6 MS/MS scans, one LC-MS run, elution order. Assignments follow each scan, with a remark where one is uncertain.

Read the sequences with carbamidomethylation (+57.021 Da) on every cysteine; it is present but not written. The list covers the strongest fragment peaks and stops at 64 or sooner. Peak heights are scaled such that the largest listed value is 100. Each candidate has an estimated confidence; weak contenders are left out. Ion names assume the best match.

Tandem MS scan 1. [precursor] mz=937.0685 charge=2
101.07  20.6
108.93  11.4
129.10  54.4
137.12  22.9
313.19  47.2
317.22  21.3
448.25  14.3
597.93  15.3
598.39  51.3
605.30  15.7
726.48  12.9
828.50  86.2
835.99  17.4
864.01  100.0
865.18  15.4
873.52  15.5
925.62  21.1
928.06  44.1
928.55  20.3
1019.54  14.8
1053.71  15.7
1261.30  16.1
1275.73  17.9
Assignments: 317.22: y3 +VAK | 598.39: y6 +PAL | 726.48: y7 +K | 925.62: y9 +AK | 1053.71: y10 +K | 313.19: b3 +LAQ | 605.30: b5 +YE | 1019.54: b9 | 1275.73: b11 +KK | 828.50: b15++ | 864.01: b16++ +A | 129.10: y1-H2O | 835.99: y15-H2O++ | 928.06: p-H2O++ | 928.55: p-NH3++ | 101.07: immonium Q
Peptide candidates: {"LAQYESKKAKKPALVAK": "99%"}
Calculated mass: 1872.1197 Da
Precursor error: +1.5 ppm
Bond coverage: 10 of 16
Protein match: Elongation factor 1-beta (EEF1B2, P24534)
Taxon: Homo sapiens
Neutral mass: 1872.122 Da

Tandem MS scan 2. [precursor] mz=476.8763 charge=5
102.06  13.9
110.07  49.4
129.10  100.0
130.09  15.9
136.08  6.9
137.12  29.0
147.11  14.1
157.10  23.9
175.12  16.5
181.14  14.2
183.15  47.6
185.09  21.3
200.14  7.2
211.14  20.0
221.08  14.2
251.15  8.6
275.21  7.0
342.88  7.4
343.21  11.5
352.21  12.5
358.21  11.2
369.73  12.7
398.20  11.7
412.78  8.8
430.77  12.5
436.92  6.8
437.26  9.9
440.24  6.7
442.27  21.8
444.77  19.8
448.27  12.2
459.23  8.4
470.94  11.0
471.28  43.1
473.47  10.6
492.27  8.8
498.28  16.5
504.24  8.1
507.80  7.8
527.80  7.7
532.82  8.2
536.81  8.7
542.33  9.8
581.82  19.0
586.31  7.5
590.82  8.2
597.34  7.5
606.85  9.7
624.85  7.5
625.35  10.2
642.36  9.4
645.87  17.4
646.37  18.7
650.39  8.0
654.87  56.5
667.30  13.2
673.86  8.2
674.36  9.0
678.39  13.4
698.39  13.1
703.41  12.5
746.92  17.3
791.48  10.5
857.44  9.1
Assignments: 147.11: y1 +K | 275.21: y2 +K | 412.78: y6++ | 654.87: y10++ | 436.92: y10+++ | 698.39: y11++ +S | 746.92: y12++ +P | 498.28: y12+++ | 211.14: b2 +PL | 444.77: b8++ | 536.81: b10++ +PS | 358.21: b10+++ | 129.10: y1-H2O | 130.09: y1-NH3 | 532.82: y8-H2O++ | 597.34: y9-H2O++ | 645.87: y10-H2O++ | 527.80: b10-H2O++ | 183.15: a2 | 473.47: p-NH3^5 | 102.06: immonium E | 110.07: immonium H | 646.37: y10-H2O++ M+1
Peptide candidates: {"PLAKDLLHPSPEEEKRKHKK": "90%"}
Calculated mass: 2379.3387 Da
Precursor error: +2.7 ppm
Bond coverage: 7 of 19
Protein match: Small ribosomal subunit protein eS27 (RPS27, P42677)
Taxon: Homo sapiens
Neutral mass: 2379.345 Da

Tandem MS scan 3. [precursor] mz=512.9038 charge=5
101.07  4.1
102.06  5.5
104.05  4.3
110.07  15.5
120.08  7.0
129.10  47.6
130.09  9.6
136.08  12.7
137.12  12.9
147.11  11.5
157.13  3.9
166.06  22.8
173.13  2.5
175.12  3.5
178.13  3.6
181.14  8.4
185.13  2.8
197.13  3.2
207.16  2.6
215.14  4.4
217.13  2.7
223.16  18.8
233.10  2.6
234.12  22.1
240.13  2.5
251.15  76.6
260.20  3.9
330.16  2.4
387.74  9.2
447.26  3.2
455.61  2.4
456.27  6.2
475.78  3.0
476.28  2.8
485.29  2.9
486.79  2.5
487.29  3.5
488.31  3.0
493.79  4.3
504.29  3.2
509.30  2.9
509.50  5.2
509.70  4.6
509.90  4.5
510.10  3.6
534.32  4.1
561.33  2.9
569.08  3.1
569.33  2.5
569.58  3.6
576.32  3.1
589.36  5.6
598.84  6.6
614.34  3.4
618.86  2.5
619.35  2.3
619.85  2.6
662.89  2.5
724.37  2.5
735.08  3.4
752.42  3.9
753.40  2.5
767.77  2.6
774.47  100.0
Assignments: 147.11: y1 +K | 260.20: y2 +L | 488.31: y4 +EV | 589.36: y5 +T | 752.42: y6 +Y | 618.86: y10++ | 455.61: y11+++ +K | 534.32: b9++ | 598.84: b10++ +E | 662.89: b11++ +K | 767.77: b19+++ | 129.10: y1-H2O | 130.09: y1-NH3 | 475.78: b8-H2O++ | 476.28: b8-NH3++ | 774.47: b13-H2O++ | 509.30: p-H2O^5 | 330.16: int(TEV) | 101.07: immonium Q | 102.06: immonium E | 136.08: immonium Y
Peptide candidates: {"LRKQAEKNVEKKIDKYTEVLK": "90%"}
Calculated mass: 2559.4748 Da
Precursor error: +3.0 ppm
Bond coverage: 8 of 20
Protein match: Large ribosomal subunit protein uL13 (RPL13A, P40429)
Taxon: Homo sapiens
Neutral mass: 2559.483 Da

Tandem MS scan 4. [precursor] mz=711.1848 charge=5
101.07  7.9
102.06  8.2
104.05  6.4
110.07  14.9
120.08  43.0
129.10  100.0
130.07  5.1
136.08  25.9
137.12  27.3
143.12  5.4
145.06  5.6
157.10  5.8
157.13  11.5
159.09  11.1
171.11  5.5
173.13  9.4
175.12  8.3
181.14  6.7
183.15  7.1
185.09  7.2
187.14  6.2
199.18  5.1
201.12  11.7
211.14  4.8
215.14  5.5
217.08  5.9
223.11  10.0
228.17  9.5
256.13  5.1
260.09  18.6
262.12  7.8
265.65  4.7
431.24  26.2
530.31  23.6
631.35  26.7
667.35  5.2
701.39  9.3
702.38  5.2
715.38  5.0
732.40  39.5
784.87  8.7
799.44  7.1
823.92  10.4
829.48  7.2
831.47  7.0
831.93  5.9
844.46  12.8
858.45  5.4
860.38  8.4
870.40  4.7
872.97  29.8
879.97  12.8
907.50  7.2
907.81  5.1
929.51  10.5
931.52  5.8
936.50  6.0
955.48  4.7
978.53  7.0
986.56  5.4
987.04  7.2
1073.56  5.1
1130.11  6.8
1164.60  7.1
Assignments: 175.12: y1 +R | 431.24: y3 +QQ | 530.31: y4 +V | 265.65: y4++ | 631.35: y5 +T | 732.40: y6 +T | 831.47: y7 +V | 978.53: y8 +F | 1164.60: y10 +GE | 228.17: b2 +VK | 701.39: b13++ | 1073.56: b19++ | 1130.11: b20++ +L | 858.45: b23+++ +KGE | 715.38: y6-NH3 | 211.14: b2-NH3 | 101.07: immonium Q | 102.06: immonium E | 120.08: immonium F | 136.08: immonium Y | 159.09: immonium W
Peptide candidates: {"VKLQGKEVGVYEALKDDSWLKGEFVTTVQQR at M+1": "90%"}
Calculated mass: 3549.8831 Da
Bond coverage: 12 of 30
Protein match: Malate dehydrogenase, cytoplasmic (MDH1, P40925)
Taxon: Homo sapiens
Neutral mass: 3550.888 Da (M+1 peak)

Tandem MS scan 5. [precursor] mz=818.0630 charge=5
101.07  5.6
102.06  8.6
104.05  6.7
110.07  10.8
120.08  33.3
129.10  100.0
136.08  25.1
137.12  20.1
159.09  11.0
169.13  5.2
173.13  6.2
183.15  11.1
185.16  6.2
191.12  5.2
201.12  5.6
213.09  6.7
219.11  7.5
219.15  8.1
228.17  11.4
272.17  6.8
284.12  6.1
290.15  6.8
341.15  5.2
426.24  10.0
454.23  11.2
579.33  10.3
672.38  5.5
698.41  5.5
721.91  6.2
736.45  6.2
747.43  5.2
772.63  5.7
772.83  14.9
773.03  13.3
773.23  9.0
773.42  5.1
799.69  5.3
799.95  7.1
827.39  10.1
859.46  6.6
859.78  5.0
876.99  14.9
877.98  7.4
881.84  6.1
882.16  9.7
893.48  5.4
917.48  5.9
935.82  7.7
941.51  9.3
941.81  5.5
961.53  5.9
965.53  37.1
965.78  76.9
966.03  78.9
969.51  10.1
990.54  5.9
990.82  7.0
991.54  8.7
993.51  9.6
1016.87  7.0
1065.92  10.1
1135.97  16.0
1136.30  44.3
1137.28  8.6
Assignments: 672.38: y11++ | 721.91: y12++ +V | 881.84: y22+++ | 1065.92: y27+++ | 1135.97: y29+++ +PL | 772.63: y34^5 | 228.17: b2 +KV | 882.16: b24+++ | 969.51: y8-NH3 | 101.07: immonium Q | 102.06: immonium E | 120.08: immonium F | 772.83: y34^5 M+1 | 773.03: y34^5 M+2 | 1136.30: y29+++ M+1
Peptide candidates: {"KVPGEGLPLPKTPEKRGDLIIEFEVIFPERIPQTSR": "60%"}
Neutral mass: 4085.279 Da

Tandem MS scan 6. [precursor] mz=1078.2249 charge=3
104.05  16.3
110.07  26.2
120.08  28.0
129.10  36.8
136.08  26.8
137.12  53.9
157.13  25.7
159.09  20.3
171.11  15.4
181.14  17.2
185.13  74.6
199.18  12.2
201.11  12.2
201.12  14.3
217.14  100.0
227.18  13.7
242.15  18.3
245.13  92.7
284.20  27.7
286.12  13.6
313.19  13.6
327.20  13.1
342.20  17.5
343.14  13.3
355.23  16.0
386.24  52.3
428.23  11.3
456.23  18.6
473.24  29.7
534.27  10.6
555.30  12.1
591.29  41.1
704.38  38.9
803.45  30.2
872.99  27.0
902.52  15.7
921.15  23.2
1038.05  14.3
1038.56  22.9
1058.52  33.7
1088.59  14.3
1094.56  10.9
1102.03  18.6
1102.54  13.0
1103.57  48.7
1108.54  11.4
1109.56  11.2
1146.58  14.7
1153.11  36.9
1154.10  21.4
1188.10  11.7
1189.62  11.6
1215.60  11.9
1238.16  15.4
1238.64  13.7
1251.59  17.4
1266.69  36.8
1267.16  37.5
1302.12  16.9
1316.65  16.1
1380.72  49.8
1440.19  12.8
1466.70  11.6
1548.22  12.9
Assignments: 386.24: y4 | 872.99: y16++ | 1038.05: y19++ +TND | 1103.57: y20++ +M | 1153.11: y21++ +V | 1238.16: y23++ +GI | 1380.72: y26++ +PMG | 245.13: b2 +ML | 473.24: b4 +LD | 129.10: y1-H2O | 201.12: y2-NH3 | 1094.56: y20-H2O++ | 217.14: a2 | 286.12: int(PMG) | 327.20: int(GGIV) | 342.20: int(LLD) | 343.14: int(PMGG) | 456.23: int(PMGGI) | 555.30: int(PMGGIV) | 104.05: immonium M | 110.07: immonium H | 1038.56: y19++ M+1
Peptide candidates: {"MLLDPMGGIVMTNDGNAILREIQVQHPAAK": "90%"}
Calculated mass: 3231.6566 Da
Precursor error: -1.2 ppm
Bond coverage: 8 of 29
Protein match: T-complex protein 1 subunit gamma (CCT3, P49368)
Taxon: Homo sapiens
Neutral mass: 3231.653 Da

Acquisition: Sample species: Homo sapiens. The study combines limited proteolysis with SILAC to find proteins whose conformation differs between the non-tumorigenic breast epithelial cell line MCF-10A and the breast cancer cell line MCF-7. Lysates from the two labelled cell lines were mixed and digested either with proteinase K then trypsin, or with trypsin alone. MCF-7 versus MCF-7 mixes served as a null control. Conditions of this sample: material: cell lysate; method: SILAC, Q Exactive; silac pair: MCF-10A vs MCF-7. The protein sample was treated with trypsin for digestion. MS/MS fragmentation: HCD.